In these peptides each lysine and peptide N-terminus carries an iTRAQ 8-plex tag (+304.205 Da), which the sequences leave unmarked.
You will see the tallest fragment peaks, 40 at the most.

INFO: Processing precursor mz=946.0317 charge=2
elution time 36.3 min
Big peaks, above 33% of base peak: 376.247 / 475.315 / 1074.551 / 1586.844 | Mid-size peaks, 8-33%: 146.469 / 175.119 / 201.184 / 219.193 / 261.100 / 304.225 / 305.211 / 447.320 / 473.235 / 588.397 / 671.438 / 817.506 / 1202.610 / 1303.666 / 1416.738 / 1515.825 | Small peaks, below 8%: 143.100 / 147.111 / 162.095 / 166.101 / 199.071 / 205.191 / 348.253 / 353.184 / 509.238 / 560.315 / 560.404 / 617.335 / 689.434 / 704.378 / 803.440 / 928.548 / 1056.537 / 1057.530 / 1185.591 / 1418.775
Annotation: y1+ +R 175.12 | y5+ 560.32 | y6+ +G 617.34 | y8+ +VS 803.44 | y11+ +PSS 1074.55 | y12+ +Q 1202.61 | y13+ +T 1303.67 | y14+ +L 1416.74 | y15+ +V 1515.83 | b1+ +A 376.25 | b2+ +V 475.32 | b3+ +L 588.40 | b5+ +TQ 817.51 | b12+ 1418.78 | y11-H2O+ 1056.54 | y11-NH3+ 1057.53 | y12-NH3+ 1185.59 | b4-H2O+ 671.44 | a1+ 348.25 | a2+ 447.32 | a3+ 560.40 | tag ion 305.21
ID: AVLTQPSSVSGSLGQR, probability 99%
Molecular formula: C73[13C]7H139N24[15N]O27
Theoretical neutral mass: 1890.0477 Da
Explained intensity: 73%
Cleavages seen: 10 of 15
Measured neutral mass: 1890.049 Da
Specificity: one end was not made by the enzyme
Order not fixed by the main ion series: P6-S8, V9-S10, L13-Q15

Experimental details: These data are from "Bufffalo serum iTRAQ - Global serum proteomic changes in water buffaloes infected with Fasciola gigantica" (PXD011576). Organism: Bos taurus. Sample conditions: material: serum; extract: abundant protein depletion (ProteoMiner), tryptic peptides. The protease here was trypsin. Instrument used: LTQ Orbitrap. Fragmentation used: HCD.